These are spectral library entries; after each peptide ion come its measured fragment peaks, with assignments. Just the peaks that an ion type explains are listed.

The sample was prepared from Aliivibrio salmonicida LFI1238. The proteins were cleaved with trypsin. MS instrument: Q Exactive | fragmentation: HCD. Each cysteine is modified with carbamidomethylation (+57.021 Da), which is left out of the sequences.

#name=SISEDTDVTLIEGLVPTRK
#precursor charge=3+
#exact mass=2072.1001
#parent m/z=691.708
M/Z,rel. int. [%],assignment
1325.815,4,y12
1226.747,16,y11
1125.700,9,y10
1012.615,15,y9
937.000,7,y17^2
899.531,23,y8
828.962,3,y15^2
770.488,19,y7
748.296,2,b7
730.288,4,b7-H2O
713.467,3,y6
600.383,9,y5
514.215,2,b5-H2O
501.315,33,y4
484.287,3,y4-NH3
433.156,2,internal SEDT
431.177,2,internal DTDV
399.188,2,b4-H2O
332.109,10,internal SED
316.150,2,internal TDV
314.098,4,internal SED-H2O
300.155,2,internal IEG
288.155,3,b3
270.145,3,b3-H2O
243.134,3,internal IE
227.175,2,internal LI
217.082,14,internal SE
215.139,5,internal TL
201.123,20,b2
199.181,4,internal LI-CO
199.071,3,internal SE-H2O
197.128,2,internal VP
189.087,9,internal SE-CO
187.144,4,internal TL-CO
183.113,2,b2-H2O
173.129,100,a2
147.113,3,y1
Assignment confidence: very strong

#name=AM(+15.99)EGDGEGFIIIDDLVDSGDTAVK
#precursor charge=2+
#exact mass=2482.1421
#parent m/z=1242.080
M/Z,rel. int. [%],assignment
1777.926,31,y17
1720.903,19,y16
1573.832,50,y15
1460.750,100,y14
1347.664,98,y13
1329.664,10,y13-H2O
1234.579,71,y12
1136.489,11,b11
1119.556,36,y11
1072.497,10,b11-CH4SO
1023.411,16,b10
1005.400,12,b10-H2O
1004.527,29,y10
959.407,12,b10-CH4SO
910.325,10,b9
892.310,19,b9-H2O
891.444,30,y9
846.326,21,b9-CH4SO
792.372,68,y8
745.239,9,b8-H2O
706.236,13,b7
688.224,23,b7-H2O
677.346,89,y7
642.236,17,b7-CH4SO
590.318,20,y6
559.184,12,b6-H2O
533.295,10,y5
520.172,25,b5
513.195,14,b6-CH4SO
502.160,12,b5-H2O
457.229,14,internal IIDD
456.173,13,b5-CH4SO
449.133,11,internal M(+15.99)EGD
418.266,47,y4
405.144,13,b4
359.120,12,internal EGDG
348.123,14,b3
344.144,20,internal IDD
341.147,12,b4-CH4SO
334.107,10,internal M(+15.99)EG
318.181,13,internal GFI
317.218,16,y3
284.125,11,b3-CH4SO
277.085,15,internal M(+15.99)E
246.182,18,y2
244.093,13,internal GEG
219.080,42,b2
187.071,19,internal EG
Assignment confidence: very strong

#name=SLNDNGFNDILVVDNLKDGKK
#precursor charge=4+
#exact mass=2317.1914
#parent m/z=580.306
M/Z,rel. int. [%],assignment
1228.727,9,y11
1115.643,21,y10
1016.573,63,y9
977.396,31,b9
960.371,12,b9-NH3
917.504,56,y8
900.486,10,y8-NH3
802.477,21,y7
728.922,8,y13^2
688.434,9,y6
671.910,9,y12^2 isotope
671.407,9,y12^2
614.866,90,y11^2
601.257,15,b6
584.230,16,b6-NH3
575.352,21,y5
558.324,77,y10^2
549.319,8,y10-H2O^2
508.790,87,y9^2
499.786,11,y9-H2O^2
459.256,21,y8^2
447.255,22,y4
442.229,9,internal VDNL
434.167,11,internal DNGF
430.193,10,b4
429.246,16,y4-H2O
401.742,9,y7^2
377.145,8,internal FND
343.162,22,internal LND
342.203,10,internal DIL
332.229,28,y3
329.145,14,internal VDN
315.165,10,b3
230.077,49,internal ND
229.118,18,internal DI
227.175,14,internal IL
215.102,7,internal VD
213.160,49,internal LV
202.082,9,internal ND-CO
201.123,51,b2
199.180,14,internal IL-CO
199.144,13,internal VV
185.165,79,internal LV-CO
173.128,100,a2
171.149,32,internal VV-CO
Assignment confidence: very strong

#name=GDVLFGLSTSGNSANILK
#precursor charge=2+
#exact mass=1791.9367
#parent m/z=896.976
M/Z,rel. int. [%],assignment
1408.745,20,y14
1261.676,45,y13
1244.656,5,y13-NH3
1243.664,4,y13-H2O
1204.654,13,y12
1091.569,60,y11
1074.549,7,y11-NH3
1073.562,5,y11-H2O
1004.537,26,y10
903.489,25,y9
816.457,19,y8
759.435,5,y7
702.382,4,b7
684.371,4,b7-H2O
674.388,5,a7
645.393,9,y6
589.298,7,b6
561.303,6,a6
558.361,8,y5
532.277,5,b5
504.282,9,a5
487.324,15,y4
385.208,22,b4
373.281,7,y3
357.213,15,a4
318.181,16,internal LFG
272.124,100,b3
261.160,10,internal LF
260.197,17,y2
244.129,15,a3
233.165,11,internal LF-CO
228.134,5,internal NI
213.160,10,internal VL
205.097,7,internal FG
185.165,8,internal VL-CO
173.056,4,b2
147.113,12,y1
130.086,6,y1-NH3
129.102,9,y1-H2O
Assignment confidence: very strong